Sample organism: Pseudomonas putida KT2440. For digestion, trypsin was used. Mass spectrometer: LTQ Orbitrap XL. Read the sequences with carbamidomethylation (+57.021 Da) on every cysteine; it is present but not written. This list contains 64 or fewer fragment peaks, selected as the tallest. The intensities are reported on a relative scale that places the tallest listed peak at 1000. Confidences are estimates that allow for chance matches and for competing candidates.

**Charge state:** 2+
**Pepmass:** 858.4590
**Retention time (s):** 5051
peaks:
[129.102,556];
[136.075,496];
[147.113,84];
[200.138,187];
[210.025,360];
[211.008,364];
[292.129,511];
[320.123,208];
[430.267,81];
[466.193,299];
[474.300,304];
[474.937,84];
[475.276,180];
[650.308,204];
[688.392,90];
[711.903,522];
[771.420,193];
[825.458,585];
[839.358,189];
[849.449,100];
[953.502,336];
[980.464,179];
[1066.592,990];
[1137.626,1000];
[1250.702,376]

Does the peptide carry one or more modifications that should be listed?
The answer is no.

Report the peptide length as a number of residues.
Residues: 16.

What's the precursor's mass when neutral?
The neutral mass is 1714.903 Da, from (m/z − 1.00728) × 2.

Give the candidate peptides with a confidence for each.
SSYQLALQHDVAAGKK
Confidence in the match: 99%

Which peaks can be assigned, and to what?
147.11 (y1), 474.30 (y5), 688.39 (y7), 825.46 (y8), 953.50 (y9), 1066.59 (y10), 1137.63 (y11), 1250.70 (y12), 771.42 (y14^2+), 466.19 (b4), 650.31 (b6), 129.10 (y1-H2O), 320.12 (b3-H2O), 849.45 (parent-H2O^2+), 292.13 (int YQ), 136.08 (Imm-Y)

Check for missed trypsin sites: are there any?
Cleavage did not occur after K15; the total is 1.

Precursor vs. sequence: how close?
Compared with the calculated m/z (858.4574), the error amounts to +1.9 ppm.